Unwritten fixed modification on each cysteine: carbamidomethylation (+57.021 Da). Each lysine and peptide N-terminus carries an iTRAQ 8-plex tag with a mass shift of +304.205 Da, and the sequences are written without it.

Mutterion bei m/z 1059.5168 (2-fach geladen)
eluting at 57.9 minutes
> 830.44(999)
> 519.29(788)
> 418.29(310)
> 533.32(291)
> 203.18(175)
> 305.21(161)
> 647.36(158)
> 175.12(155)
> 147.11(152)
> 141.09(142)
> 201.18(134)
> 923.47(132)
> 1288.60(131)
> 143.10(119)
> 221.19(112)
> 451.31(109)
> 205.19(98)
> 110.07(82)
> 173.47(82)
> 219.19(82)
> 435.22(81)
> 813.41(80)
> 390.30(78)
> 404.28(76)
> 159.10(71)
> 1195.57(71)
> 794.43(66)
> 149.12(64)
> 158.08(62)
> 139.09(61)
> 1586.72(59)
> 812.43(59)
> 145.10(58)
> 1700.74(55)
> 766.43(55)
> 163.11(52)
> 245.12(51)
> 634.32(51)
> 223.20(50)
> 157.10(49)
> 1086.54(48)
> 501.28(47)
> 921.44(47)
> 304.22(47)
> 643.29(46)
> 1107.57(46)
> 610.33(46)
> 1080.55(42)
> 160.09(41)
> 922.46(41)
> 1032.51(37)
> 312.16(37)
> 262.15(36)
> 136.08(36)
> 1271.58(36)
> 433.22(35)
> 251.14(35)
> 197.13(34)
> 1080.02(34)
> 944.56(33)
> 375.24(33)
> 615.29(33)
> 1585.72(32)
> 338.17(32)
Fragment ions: y1+ = 175.12; y2+ = 262.15; y3+ = 375.24; y5+ = 519.29; y6+ = 634.32; y8+ = 830.44; y10+ = 1032.51; y11+ = 1195.57; y14+ = 1585.72; y15+ = 1700.74; b1+ = 418.29; b2+ = 533.32; b3+ = 647.36; b4+ = 794.43; b5+ = 923.47; b6+ = 1086.54; b8+ = 1288.60; y2-NH3+ = 245.12; y5-H2O+ = 501.28; y8-H2O+ = 812.43; y8-NH3+ = 813.41; b8-NH3+ = 1271.58; a1+ = 390.30; internal PV = 197.13; internal DPV = 312.16; Y immonium = 136.08; y14+ 13C = 1586.72
Candidates:
1) IDNFEYSDPVDGSISR (prob. 99%)
PTMs: only the fixed ones | Elemental formula: C85[13C]7H140N23[15N]O33 | Precursor error: -1.4 ppm | Backbone bonds with an ion: 12 of 15 | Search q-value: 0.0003 | Neutral mass: 2117.019 Da | Order not shown by the fragments: S7-D8, P9-V10, G12-S13

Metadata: Species sampled: Sus scrofa domesticus. Sample conditions: run type: fraction series; strain: Duroc x Landrace x Large White crossbred; material: longissimus dorsi skeletal muscle; multiplexed diets: control (1.31% lysine), lysine deficiency (0.83% lysine), lysine rescue, pooled reference; fraction: 8. The digestion used trypsin. MS instrument: Orbitrap Fusion | fragmentation: HCD.